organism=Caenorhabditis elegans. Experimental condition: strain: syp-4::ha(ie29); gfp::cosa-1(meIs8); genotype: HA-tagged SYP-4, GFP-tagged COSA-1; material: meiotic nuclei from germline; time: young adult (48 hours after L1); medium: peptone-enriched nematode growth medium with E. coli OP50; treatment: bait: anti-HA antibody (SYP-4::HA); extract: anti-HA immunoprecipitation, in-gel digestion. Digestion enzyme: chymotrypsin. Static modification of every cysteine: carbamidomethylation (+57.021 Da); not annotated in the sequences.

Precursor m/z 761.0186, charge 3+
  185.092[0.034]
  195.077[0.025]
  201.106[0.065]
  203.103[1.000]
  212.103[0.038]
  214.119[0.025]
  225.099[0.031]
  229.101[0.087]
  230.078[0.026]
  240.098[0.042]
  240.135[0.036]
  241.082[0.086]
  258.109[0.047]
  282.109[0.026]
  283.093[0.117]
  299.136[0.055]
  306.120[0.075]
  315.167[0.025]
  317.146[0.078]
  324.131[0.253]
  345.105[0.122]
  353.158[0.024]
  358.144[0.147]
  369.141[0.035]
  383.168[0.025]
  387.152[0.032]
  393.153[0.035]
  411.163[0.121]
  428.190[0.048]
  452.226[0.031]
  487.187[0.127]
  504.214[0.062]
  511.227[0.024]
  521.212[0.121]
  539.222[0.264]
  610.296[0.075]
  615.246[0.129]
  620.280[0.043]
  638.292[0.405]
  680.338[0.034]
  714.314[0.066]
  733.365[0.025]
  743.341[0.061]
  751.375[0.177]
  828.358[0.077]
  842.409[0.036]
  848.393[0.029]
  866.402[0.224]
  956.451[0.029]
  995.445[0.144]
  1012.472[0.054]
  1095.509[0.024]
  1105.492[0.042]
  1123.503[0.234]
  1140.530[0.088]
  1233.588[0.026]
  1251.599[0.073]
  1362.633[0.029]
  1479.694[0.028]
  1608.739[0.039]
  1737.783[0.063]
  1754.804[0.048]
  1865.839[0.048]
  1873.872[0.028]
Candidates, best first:
1. DAHSQVLDEQKPMEEQVNPS (almost certain)
PTMs: none | Molecular formula: C94H149N27O37S | Precursor mass error: +0.5 ppm | Explained intensity: 84% | Bond coverage: 15 of 19 | Source protein: Glutamate dehydrogenase (gdh-1, Q23621) | Taxon: Caenorhabditis elegans | Neutral mass: 2280.034 Da | Peptide ends: one end was not made by the enzyme | Residues the ladder does not order: D1-H3, P12-M13, P19-S20
Peak assignments: 203.103 [y2], 317.146 [y3], 324.131 [b3], 411.163 [b4], 539.222 [b5], 638.292 [b6], 751.375 [b7], 866.402 [b8], 995.445 [b9], 1123.503 [b10], 1251.599 [b11], 1479.694 [b13], 1608.739 [b14], 1737.783 [b15], 1865.839 [b16], 185.092 [y2-H2O], 299.136 [y3-H2O], 1140.530 [y10-H2O], 306.120 [b3-H2O], 393.153 [b4-H2O], 521.212 [b5-H2O], 620.280 [b6-H2O], 733.365 [b7-H2O], 848.393 [b8-H2O], 1105.492 [b10-H2O], 1233.588 [b11-H2O], 383.168 [a4], 511.227 [a5], 610.296 [a6], 1095.509 [a10], 201.106 [internal-PM-CO], 212.103 [internal-NP], 214.119 [internal-VN], 225.099 [internal-HS], 229.101 [internal-PM], 240.098 [internal-EQ-H2O], 258.109 [internal-EQ], 315.167 [internal-SQV], 353.158 [internal-HSQ], 358.144 [internal-PME], 369.141 [internal-EEQ-H2O], 387.152 [internal-EEQ], 452.226 [internal-HSQV], 487.187 [internal-PMEE], 615.246 [internal-PMEEQ], 714.314 [internal-PMEEQV]